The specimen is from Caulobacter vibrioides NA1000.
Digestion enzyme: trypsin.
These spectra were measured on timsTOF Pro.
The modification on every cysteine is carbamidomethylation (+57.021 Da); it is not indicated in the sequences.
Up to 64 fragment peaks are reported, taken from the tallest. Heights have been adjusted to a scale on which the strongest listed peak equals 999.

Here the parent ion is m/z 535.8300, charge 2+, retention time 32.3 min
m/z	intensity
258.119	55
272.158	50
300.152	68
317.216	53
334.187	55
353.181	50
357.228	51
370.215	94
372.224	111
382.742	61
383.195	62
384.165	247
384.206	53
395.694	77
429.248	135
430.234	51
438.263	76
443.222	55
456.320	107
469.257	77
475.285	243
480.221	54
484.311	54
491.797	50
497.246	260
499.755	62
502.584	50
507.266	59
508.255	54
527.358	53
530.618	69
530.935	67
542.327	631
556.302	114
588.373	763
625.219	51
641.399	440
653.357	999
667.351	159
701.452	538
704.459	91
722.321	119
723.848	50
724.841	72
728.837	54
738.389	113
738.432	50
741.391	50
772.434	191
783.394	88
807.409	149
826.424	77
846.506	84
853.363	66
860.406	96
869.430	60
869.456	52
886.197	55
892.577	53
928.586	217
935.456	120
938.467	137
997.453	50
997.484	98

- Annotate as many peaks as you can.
  317.22 y3 +VAK; 475.29 y5 +TG; 588.37 y6 +L; 701.45 y7 +I; 928.59 y9 +NI; 370.22 b4; 491.80 y10-NH3(2+); 353.18 b4-NH3; 272.16 int(LTG)

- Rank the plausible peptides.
  AANIILTGVAK
Confidence in the match: 99%
Other possibilities: nothing close

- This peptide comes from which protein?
  D-xylose 1-dehydrogenase (CCNA_03279, A0A0H3CBY5), residues 222 to 232.

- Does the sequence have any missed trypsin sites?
  Missed sites: 0.

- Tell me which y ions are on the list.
  y3, y5, y6, y7 and y9.